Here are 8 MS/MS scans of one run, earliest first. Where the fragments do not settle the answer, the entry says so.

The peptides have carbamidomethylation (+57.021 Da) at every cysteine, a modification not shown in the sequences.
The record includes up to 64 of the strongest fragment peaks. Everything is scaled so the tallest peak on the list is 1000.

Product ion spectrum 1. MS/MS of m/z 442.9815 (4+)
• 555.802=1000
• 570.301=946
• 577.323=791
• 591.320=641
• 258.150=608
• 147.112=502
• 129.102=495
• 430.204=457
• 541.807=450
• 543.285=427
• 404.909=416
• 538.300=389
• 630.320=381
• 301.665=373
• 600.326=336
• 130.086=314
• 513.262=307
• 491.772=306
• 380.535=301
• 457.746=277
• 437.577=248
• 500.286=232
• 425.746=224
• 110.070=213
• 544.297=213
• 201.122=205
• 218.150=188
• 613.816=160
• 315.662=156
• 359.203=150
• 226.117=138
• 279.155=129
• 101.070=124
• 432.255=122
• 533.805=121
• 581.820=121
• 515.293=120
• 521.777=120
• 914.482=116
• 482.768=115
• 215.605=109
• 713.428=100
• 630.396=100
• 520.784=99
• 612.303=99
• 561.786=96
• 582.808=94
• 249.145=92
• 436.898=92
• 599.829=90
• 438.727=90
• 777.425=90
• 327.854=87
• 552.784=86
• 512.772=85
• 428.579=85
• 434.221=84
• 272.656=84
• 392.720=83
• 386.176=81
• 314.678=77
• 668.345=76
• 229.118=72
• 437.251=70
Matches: {"GTRDLSPQHM[Oxidation]VVREK": 0.99}
Annotation:
147.112,y1
432.255,y3
630.396,y5
777.425,y6
914.482,y7
457.746,y7 2+
521.777,y8 2+
570.301,y9 2+
380.535,y9 3+
613.816,y10 2+
430.204,b4
215.605,b4 2+
543.285,b5
630.320,b6
315.662,b6 2+
129.102,y1-H2O
130.086,y1-NH3
713.428,y6-CH4SO
425.746,y7-CH4SO 2+
512.772,y8-H2O 2+
513.262,y8-NH3 2+
538.300,y9-CH4SO 2+
561.786,y9-NH3 2+
581.820,y10-CH4SO 2+
612.303,b6-H2O
515.293,a5
438.727,prec-NH3 4+
201.122,LS internal
226.117,PQ internal
229.118,DL internal
101.070,immonium Q
110.070,immonium H

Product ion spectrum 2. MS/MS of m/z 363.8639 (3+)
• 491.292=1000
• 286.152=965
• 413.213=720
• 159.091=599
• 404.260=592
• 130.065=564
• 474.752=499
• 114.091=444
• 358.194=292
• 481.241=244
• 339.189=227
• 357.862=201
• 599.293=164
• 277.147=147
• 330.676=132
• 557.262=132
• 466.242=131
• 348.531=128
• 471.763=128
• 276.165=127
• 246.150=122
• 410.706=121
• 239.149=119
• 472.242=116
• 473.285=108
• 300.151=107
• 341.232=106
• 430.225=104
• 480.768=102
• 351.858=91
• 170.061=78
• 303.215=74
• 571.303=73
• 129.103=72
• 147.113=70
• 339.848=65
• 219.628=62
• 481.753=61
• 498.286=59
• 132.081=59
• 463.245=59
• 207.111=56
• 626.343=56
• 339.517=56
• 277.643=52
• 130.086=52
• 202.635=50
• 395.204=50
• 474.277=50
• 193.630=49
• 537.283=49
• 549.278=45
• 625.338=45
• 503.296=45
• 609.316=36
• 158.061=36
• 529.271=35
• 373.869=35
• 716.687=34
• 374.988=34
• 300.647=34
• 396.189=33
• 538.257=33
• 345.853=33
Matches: {"[Acetyl]-VRDWSTRK": 0.99}
Annotation:
147.113,y1
303.215,y2
404.260,y3
202.635,y3 2+
491.292,y4
246.150,y4 2+
339.189,y5 2+
474.752,y7 2+
413.213,b3
207.111,b3 2+
599.293,b4
300.151,b4 2+
472.242,b7 2+
129.103,y1-H2O
130.086,y1-NH3
193.630,y3-H2O 2+
473.285,y4-H2O
330.676,y5-NH3 2+
466.242,y7-NH3 2+
395.204,b3-H2O
396.189,b3-NH3
114.091,a1
357.862,prec-H2O 3+
358.194,prec-NH3 3+
159.091,immonium W

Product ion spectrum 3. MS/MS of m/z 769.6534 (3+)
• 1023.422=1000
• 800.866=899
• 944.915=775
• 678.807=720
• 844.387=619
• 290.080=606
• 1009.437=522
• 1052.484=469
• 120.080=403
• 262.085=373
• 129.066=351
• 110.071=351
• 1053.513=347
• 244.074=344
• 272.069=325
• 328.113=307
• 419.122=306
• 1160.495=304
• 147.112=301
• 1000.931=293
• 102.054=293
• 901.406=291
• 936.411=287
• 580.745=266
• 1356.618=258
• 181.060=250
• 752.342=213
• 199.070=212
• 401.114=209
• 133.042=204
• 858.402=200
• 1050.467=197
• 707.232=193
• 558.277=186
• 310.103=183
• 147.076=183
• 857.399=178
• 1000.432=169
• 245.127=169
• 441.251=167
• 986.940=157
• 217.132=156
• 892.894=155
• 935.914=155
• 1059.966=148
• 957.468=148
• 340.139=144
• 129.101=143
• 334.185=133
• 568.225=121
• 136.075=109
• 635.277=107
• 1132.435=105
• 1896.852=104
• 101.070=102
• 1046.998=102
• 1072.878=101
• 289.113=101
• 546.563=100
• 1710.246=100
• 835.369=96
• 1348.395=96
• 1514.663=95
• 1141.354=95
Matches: {"[Acetyl]-SCESNSPFPVHPGTAECCTK": 0.99}
Annotation:
147.112,y1
568.225,y4
1023.422,y9
1160.495,y10
580.745,y10 2+
1356.618,y12
678.807,y12 2+
752.342,y13 2+
800.866,y14 2+
844.387,y15 2+
901.406,y16 2+
944.915,y17 2+
1009.437,y18 2+
290.080,b2
419.122,b3
707.232,b6
129.101,y1-H2O
835.369,y15-H2O 2+
892.894,y16-NH3 2+
935.914,y17-H2O 2+
936.411,y17-NH3 2+
1000.432,y18-H2O 2+
1000.931,y18-NH3 2+
272.069,b2-H2O
401.114,b3-H2O
102.054,a1
262.085,a2
217.132,PF-CO internal
245.127,PF internal
289.113,SNS internal
334.185,PVH internal
441.251,PFPV internal
110.071,immonium H
120.080,immonium F
133.042,immonium C(cam)

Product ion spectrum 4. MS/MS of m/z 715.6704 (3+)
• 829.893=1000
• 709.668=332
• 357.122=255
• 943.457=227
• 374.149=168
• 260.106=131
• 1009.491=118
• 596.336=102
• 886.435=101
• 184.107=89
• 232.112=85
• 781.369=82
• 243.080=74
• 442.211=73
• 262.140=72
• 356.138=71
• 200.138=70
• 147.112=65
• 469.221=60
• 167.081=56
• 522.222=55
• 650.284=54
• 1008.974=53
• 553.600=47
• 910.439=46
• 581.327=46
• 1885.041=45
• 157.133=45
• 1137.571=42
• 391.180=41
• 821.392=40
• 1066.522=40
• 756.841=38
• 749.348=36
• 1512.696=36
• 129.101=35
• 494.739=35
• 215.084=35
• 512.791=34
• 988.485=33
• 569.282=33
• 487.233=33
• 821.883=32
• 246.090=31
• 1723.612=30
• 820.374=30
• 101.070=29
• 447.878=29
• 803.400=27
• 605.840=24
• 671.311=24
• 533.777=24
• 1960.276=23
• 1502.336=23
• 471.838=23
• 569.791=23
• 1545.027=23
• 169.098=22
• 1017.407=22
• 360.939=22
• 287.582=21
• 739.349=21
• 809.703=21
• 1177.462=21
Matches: {"QMNIPGGDRSTPAAVGAMEDK": 0.99}
Annotation:
147.112,y1
262.140,y2
391.180,y3
522.222,y4
650.284,y6
749.348,y7
988.485,y10
494.739,y10 2+
781.369,y16 2+
829.893,y17 2+
886.435,y18 2+
943.457,y19 2+
1008.974,y20 2+
260.106,b2
374.149,b3
487.233,b4
129.101,y1-H2O
243.080,b2-NH3
356.138,b3-H2O
357.122,b3-NH3
469.221,b4-H2O
803.400,b17-H2O 2+
101.070,a1
232.112,a2
709.668,prec-H2O 3+
169.098,PA internal
246.090,MN internal

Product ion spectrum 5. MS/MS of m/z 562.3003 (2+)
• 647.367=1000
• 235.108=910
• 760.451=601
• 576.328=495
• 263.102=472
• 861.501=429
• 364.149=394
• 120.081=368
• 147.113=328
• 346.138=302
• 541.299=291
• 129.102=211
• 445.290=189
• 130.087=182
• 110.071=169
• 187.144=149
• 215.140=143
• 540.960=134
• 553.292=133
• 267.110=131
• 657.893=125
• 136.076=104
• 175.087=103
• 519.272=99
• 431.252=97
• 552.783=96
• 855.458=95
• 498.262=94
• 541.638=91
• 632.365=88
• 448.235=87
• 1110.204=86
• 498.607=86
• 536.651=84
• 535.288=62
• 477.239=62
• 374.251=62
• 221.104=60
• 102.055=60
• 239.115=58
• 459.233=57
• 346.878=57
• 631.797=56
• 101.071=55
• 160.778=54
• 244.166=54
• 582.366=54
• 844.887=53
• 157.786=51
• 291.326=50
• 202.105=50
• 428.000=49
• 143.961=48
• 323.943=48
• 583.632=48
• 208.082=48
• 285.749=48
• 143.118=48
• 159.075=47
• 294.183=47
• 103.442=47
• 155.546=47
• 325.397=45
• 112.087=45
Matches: {"DFTLAMAARK": 0.99}
Annotation:
147.113,y1
374.251,y3
445.290,y4
576.328,y5
647.367,y6
760.451,y7
861.501,y8
431.252,y8 2+
263.102,b2
364.149,b3
477.239,b4
129.102,y1-H2O
130.087,y1-NH3
346.138,b3-H2O
235.108,a2
553.292,prec-H2O 2+
187.144,TL-CO internal
215.140,TL internal
112.087,immonium R-NH3
120.081,immonium F

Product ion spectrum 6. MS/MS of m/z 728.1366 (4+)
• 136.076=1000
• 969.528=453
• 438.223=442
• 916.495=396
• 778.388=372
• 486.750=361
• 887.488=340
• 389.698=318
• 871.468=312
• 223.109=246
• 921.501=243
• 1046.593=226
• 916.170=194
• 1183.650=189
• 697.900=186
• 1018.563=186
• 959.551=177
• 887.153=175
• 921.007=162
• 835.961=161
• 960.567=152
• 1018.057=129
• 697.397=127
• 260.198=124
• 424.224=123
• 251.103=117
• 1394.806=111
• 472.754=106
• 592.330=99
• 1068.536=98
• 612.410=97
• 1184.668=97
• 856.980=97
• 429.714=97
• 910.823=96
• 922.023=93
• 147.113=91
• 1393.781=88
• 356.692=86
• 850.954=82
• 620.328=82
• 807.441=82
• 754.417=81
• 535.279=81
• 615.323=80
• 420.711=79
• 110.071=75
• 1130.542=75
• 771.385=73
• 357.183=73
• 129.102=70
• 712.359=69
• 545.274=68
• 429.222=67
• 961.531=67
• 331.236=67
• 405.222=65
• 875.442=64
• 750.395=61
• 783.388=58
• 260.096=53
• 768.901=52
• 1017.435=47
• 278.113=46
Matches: {"YSSNVRAPPPVAYNPIHSPSYPLAALK": 0.99}
Annotation:
147.113,y1
260.198,y2
331.236,y3
612.410,y6
959.551,y9
1046.593,y10
1183.650,y11
592.330,y11 2+
1393.781,y13
697.397,y13 2+
754.417,y14 2+
835.961,y15 2+
871.468,y16 2+
921.007,y17 2+
969.528,y18 2+
1018.057,y19 2+
887.153,y25 3+
916.170,y26 3+
251.103,b2
778.388,b7
389.698,b7 2+
875.442,b8
438.223,b8 2+
486.750,b9 2+
535.279,b10 2+
620.328,b12 2+
712.359,b20 3+
129.102,y1-H2O
429.222,b8-H2O 2+
429.714,b8-NH3 2+
223.109,a2
750.395,a7
278.113,YN internal
545.274,PVAYN internal
110.071,immonium H
136.076,immonium Y
697.900,y13 2+ isotope
887.488,y25 3+ isotope
921.501,y17 2+ isotope
1018.563,y19 2+ isotope

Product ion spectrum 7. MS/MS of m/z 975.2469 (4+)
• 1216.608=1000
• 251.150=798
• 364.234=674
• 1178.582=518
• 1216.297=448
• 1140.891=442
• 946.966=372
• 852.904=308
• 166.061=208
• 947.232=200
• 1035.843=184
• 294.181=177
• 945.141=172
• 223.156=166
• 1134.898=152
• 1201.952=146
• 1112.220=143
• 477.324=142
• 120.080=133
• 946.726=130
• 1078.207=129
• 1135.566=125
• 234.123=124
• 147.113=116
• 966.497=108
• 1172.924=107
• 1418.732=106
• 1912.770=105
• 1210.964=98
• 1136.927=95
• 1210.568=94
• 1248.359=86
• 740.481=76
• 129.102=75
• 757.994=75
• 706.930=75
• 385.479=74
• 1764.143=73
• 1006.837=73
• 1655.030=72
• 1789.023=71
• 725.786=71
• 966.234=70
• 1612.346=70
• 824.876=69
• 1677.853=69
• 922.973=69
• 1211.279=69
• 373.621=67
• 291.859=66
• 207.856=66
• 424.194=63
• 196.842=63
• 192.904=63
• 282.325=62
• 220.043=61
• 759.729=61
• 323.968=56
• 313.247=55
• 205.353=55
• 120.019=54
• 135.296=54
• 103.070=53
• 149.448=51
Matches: {"IHLISTQSAIPYALRVELEDWN[Deamidated]GRTSTADYAMFK": 0.60, "IHLISTQSAIPYALRVELEDWNGRTSTADYAMFK picked at isotope +1": 0.30}
Deamidation and a 13C precursor both add about 1 Da.
Annotation (first sequence):
147.113,y1
294.181,y2
824.876,y14 2+
1006.837,y26 3+
1035.843,y27 3+
1112.220,y29 3+
1216.608,y32 3+
946.966,y33 4+
251.150,b2
364.234,b3
477.324,b4
1134.898,b30 3+
129.102,y1-H2O
223.156,a2
120.080,immonium F

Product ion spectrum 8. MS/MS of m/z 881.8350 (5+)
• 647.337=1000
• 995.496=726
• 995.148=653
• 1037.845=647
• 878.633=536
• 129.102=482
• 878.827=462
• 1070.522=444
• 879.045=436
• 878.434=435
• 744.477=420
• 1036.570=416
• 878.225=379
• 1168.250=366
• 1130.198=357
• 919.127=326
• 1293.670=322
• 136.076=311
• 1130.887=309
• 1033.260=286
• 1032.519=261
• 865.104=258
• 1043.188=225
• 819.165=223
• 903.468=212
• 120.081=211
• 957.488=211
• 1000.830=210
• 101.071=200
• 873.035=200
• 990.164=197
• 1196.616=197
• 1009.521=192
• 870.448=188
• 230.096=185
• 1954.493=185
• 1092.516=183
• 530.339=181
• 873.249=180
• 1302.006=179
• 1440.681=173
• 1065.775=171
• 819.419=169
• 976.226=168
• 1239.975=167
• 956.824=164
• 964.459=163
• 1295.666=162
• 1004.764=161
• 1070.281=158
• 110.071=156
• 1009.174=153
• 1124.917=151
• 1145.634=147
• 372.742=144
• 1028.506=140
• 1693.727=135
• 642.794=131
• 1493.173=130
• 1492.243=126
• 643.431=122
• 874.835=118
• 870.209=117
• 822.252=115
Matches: {"KFDLGQDVIDFTGHALALYRTDDYLDQPCYETINRIK picked at isotope +1": 0.85, "KFDLGQDVIDFTGHALALYRTDDYLDQ[Deamidated]PCYETINRIK": 0.05}
Deamidation and a 13C precursor both add about 1 Da.
Annotation (first sequence):
530.339,y4
643.431,y5
744.477,y6
372.742,y6 2+
1036.570,y8
1196.616,y9
1293.670,y10
647.337,y10 2+
964.459,y15 2+
990.164,y24 3+
1009.174,y25 3+
1130.198,y28 3+
903.468,b8
919.127,b24 3+
956.824,b25 3+
1492.243,b26 2+
995.148,b26 3+
1037.845,b27 3+
129.102,y1-H2O
870.448,b16-H2O 2+
878.225,prec-NH3 5+
101.071,immonium Q
110.071,immonium H
120.081,immonium F
136.076,immonium Y

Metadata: This sample is of Homo sapiens origin. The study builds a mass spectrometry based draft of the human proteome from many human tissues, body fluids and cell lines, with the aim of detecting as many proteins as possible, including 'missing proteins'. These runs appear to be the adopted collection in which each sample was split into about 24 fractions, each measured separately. For digestion, trypsin was used. Dissociation method: HCD.